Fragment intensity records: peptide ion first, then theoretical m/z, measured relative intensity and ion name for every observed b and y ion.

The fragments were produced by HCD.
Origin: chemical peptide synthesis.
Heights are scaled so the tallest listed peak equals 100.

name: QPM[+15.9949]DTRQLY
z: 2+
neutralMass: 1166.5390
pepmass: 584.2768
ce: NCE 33
mzs: [182.081, 295.165, 373.169, 493.740, 520.247, 579.325, 680.373, 745.330, 795.400, 942.435]
intensities: [78, 14, 23, 15, 23, 38, 100, 7, 58, 45]
annotation: ["y1", "y2", "b6^2+", "b8^2+", "y8^2+", "y4", "y5", "b6", "y6", "y7"]

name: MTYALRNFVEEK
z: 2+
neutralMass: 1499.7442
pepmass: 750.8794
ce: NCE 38
mzs: [147.113, 233.095, 276.155, 396.159, 405.198, 467.196, 504.266, 685.359, 736.381, 850.424, 921.479, 997.492, 1034.563, 1096.561, 1105.600, 1225.603, 1268.663, 1354.646, 1369.711]
intensities: [100, 49, 58, 15, 19, 16, 13, 13, 30, 42, 20, 66, 29, 52, 34, 70, 53, 23, 27]
annotation: ["y1", "b2", "y2", "b3", "y3", "b4", "y4", "y11^2+", "b6", "b7", "y7", "b8", "y8", "b9", "y9", "b10", "y10", "b11", "y11"]

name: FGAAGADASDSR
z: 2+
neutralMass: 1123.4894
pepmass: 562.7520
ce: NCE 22
mzs: [175.119, 205.097, 262.151, 276.134, 347.171, 377.178, 389.670, 404.193, 425.188, 460.707, 464.210, 475.230, 489.218, 535.247, 590.257, 650.274, 661.294, 721.311, 748.326, 778.333, 849.370, 863.353, 920.407, 977.428]
intensities: [1, 27, 25, 53, 36, 3, 1, 11, 8, 27, 11, 16, 9, 17, 9, 39, 4, 26, 2, 100, 48, 12, 12, 12]
annotation: ["y1", "b2", "y2", "b3", "b4", "y3", "y8^2+", "b5", "y9^2+", "y10^2+", "y4", "b6", "y11^2+", "y5", "b7", "y6", "b8", "y7", "b9", "y8", "y9", "b10", "y10", "y11"]

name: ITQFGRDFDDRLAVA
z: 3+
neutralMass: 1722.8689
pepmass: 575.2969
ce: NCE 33
mzs: [189.123, 215.139, 529.346, 589.302, 617.812, 644.373, 676.323, 691.347, 732.865, 755.376, 759.400, 768.384, 805.900, 817.918, 818.416, 906.468, 1021.495]
intensities: [3, 11, 7, 1, 14, 18, 2, 46, 2, 79, 2, 11, 100, 4, 3, 3, 2]
annotation: ["y2", "b2", "y5", "y10^2+", "y11^2+", "y6", "b11^2+", "y12^2+", "b12^2+", "y13^2+", "y7", "b13^2+", "y14^2+", "b14^2+", "b7", "y8", "y9"]

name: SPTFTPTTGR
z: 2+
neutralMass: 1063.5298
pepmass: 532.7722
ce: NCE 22
mzs: [175.119, 185.092, 286.140, 316.672, 433.208, 434.236, 440.730, 489.256, 531.289, 534.256, 632.336, 779.405, 880.452]
intensities: [7, 22, 17, 4, 20, 12, 17, 39, 100, 36, 72, 43, 41]
annotation: ["y1", "b2", "b3", "y6^2+", "b4", "y4", "y8^2+", "y9^2+", "y5", "b5", "y6", "y7", "y8"]

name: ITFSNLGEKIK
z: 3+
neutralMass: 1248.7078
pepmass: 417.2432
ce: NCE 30
mzs: [147.113, 215.139, 260.197, 344.224, 388.292, 401.245, 444.761, 517.334, 518.295, 563.282, 568.819, 574.356, 687.440, 801.483, 888.515, 990.525, 1035.583]
intensities: [20, 26, 11, 1, 16, 6, 31, 8, 33, 5, 27, 78, 31, 36, 100, 3, 4]
annotation: ["y1", "b2", "y2", "y6^2+", "y3", "y7^2+", "y8^2+", "y4", "y9^2+", "b5", "y10^2+", "y5", "y6", "y7", "y8", "b9", "y9"]

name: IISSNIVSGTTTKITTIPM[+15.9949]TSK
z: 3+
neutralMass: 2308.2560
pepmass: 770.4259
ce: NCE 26
mzs: [147.113, 227.175, 314.207, 515.282, 579.281, 628.366, 692.365, 791.921, 793.412, 809.457, 841.456, 894.460, 897.998, 955.019, 998.535, 1007.544, 1042.051, 1098.593]
intensities: [2, 18, 2, 6, 16, 2, 2, 9, 4, 4, 26, 5, 7, 7, 12, 3, 100, 9]
annotation: ["y1", "b2", "b3", "b5", "y5", "b6", "y6", "y15^2+", "y7", "b16^2+", "y16^2+", "y8", "y17^2+", "y18^2+", "y19^2+", "y9", "y20^2+", "y21^2+"]

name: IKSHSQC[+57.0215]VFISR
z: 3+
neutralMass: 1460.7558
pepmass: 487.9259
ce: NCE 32
mzs: [175.119, 242.186, 261.655, 262.151, 277.158, 329.218, 341.188, 375.235, 391.205, 421.203, 455.234, 466.277, 470.737, 522.303, 544.271, 567.280, 610.796, 621.372, 644.329, 674.843, 681.368, 781.403, 841.398, 909.461, 940.467, 996.493, 1087.535, 1133.552]
intensities: [28, 6, 3, 21, 2, 2, 5, 30, 2, 19, 2, 5, 14, 100, 3, 19, 25, 25, 2, 49, 3, 23, 5, 8, 6, 23, 2, 2]
annotation: ["y1", "b2", "y4^2+", "y2", "b5^2+", "b3", "b6^2+", "y3", "y6^2+", "b7^2+", "y7^2+", "b4", "b8^2+", "y4", "b9^2+", "y9^2+", "y10^2+", "y5", "b11^2+", "y11^2+", "b6", "y6", "b7", "y7", "b8", "y8", "b9", "y9"]

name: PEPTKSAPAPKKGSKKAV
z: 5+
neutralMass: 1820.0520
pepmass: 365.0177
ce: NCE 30
mzs: [118.086, 189.123, 227.103, 277.153, 314.875, 317.218, 320.669, 324.155, 356.187, 359.235, 370.905, 394.584, 404.714, 423.282, 425.203, 445.313, 471.808, 499.975, 507.327, 532.345, 553.298, 555.853, 589.367, 591.372, 634.888, 711.367, 717.462, 845.557, 942.609]
intensities: [13, 12, 100, 2, 16, 11, 4, 7, 69, 8, 60, 4, 6, 20, 11, 3, 100, 5, 27, 2, 4, 40, 18, 3, 5, 3, 31, 8, 8]
annotation: ["y1", "y2", "b2", "b5^2+", "y9^3+", "y3", "b6^2+", "b3", "b7^2+", "y7^2+", "y11^3+", "y12^3+", "b8^2+", "y8^2+", "b4", "y4", "y9^2+", "y15^3+", "y10^2+", "y5", "b5", "y11^2+", "y6", "y12^2+", "y13^2+", "b7", "y7", "y8", "y9"]

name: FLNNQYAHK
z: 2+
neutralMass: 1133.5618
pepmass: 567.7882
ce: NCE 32
mzs: [147.113, 261.160, 284.172, 355.209, 375.203, 380.690, 437.712, 489.246, 494.254, 518.272, 617.304, 646.331, 760.374, 780.367, 851.405, 874.417, 987.501]
intensities: [13, 36, 34, 21, 7, 4, 22, 4, 23, 22, 2, 11, 29, 1, 1, 100, 11]
annotation: ["y1", "b2", "y2", "y3", "b3", "y6^2+", "y7^2+", "b4", "y8^2+", "y4", "b5", "y5", "y6", "b6", "b7", "y7", "y8"]